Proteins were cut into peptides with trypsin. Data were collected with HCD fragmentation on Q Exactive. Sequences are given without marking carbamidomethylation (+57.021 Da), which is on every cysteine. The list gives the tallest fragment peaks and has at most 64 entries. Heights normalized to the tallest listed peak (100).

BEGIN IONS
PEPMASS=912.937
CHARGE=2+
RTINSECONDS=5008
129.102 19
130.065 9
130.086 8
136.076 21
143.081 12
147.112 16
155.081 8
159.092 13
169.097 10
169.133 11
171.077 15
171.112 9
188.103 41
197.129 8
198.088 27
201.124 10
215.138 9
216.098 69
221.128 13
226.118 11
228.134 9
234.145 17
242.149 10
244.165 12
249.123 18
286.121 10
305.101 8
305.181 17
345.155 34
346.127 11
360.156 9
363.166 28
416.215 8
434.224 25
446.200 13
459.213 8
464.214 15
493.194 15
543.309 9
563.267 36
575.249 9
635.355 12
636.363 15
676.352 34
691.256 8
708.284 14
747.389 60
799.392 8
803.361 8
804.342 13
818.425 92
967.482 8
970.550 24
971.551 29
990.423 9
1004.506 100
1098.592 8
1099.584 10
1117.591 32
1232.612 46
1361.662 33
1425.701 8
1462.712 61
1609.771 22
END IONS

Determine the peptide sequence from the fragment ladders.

From precursor m/z 912.937 and charge 2+, the neutral mass comes to 1823.859 Da.

Stepping through the y ions from the C-terminus, beginning from water plus a proton (19.018):
y1 147.112: +128.094 = K
y2 234.145: +87.033 = S
y3 305.181: +71.036 = A
y4 434.224: +129.043 = E
y5 563.267: +129.043 = E
y6 676.352: +113.085 = L/I
y7 747.389: +71.037 = A
y8 818.425: +71.036 = A
y9 1004.506: +186.081 = W
y10 1117.591: +113.085 = L/I
y11 1232.612: +115.021 = D
y12 1361.662: +129.050 = E
y13 1462.712: +101.050 = T
y14 1609.771: +147.059 = F
Remaining mass between the last y ion and MH+: 215.10 = a gap that could be N + T, or Q + S

Stepping through the b ions from the N-terminus, beginning from a proton (1.007):
b2 216.098: +215.091 = a gap that could be N + T, or Q + S
b3 363.166: +147.068 = F
b4 464.214: +101.048 = T
b6 708.284: +244.070 = a gap that could be D + E, or M(+15.99) + P

So far the sequence reads <gap 215.091>FTEDLWAALEEASK, with masses in place of the unread parts. L stands for leucine or isoleucine, which have the same mass.

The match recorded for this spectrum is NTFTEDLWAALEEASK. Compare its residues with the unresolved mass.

215.091 = NT (calculated 215.091)
Whole peptide: calculated 1823.858 Da, measured 1823.859.

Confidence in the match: confident
Interpreted peaks: y1-H2O at 129.102, y1-NH3 at 130.086, int. AA at 143.081, y1 at 147.112, W immonium at 159.092, a2 at 188.103, b2-H2O at 198.088, b2 at 216.098, int. TF-CO at 221.128, y2 at 234.145, int. TF at 249.123, y3 at 305.181, b3-H2O at 345.155, int. TED at 346.127, b3 at 363.166, y4-H2O at 416.215, y4 at 434.224, b4-H2O at 446.200, b4 at 464.214, int. FTED at 493.194, y5 at 563.267, b5-H2O at 575.249, y6 at 676.352, b6-NH3 at 691.256, b6 at 708.284, y7 at 747.389, b7-H2O at 803.361, b7-NH3 at 804.342, y8 at 818.425, b8-NH3 at 990.423, y9 at 1004.506, y10-H2O at 1099.584, y10 at 1117.591, y11 at 1232.612, y12 at 1361.662, y13 at 1462.712, y14 at 1609.771